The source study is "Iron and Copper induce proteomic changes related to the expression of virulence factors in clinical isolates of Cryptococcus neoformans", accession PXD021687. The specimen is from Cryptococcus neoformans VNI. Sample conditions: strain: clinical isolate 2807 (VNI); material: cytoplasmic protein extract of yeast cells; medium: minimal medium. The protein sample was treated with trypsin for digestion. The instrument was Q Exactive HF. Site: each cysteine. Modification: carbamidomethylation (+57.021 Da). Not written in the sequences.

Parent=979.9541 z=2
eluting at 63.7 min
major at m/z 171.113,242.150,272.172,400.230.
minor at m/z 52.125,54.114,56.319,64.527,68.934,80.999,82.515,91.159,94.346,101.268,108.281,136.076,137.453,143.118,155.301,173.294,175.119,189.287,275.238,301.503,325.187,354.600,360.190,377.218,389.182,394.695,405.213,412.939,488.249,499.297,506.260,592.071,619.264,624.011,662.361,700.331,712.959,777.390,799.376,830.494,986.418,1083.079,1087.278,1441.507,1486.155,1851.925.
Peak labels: {"imm. Y": 136.076, "a2": 143.118, "b2": 171.113, "y1": 175.119, "b3": 242.150, "y2": 272.172, "VQP internal": 325.187, "a4": 377.218, "y3": 400.230, "b4": 405.213, "b5-H2O": 488.249, "y4": 499.297, "b5": 506.260, "y5": 662.361, "y6": 777.390}
Proposed sequence: VAAYTTETTDEDYVQPR (very strong, 99%)
Modifications: none; Bonds covered: 10 of 16; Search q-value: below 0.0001; From protein: Catalase (CNAG_05256, J9VJW0); Species: Cryptococcus neoformans; Observed mass: 1957.894 Da; Order taken from the database: V1-A2, T6-E11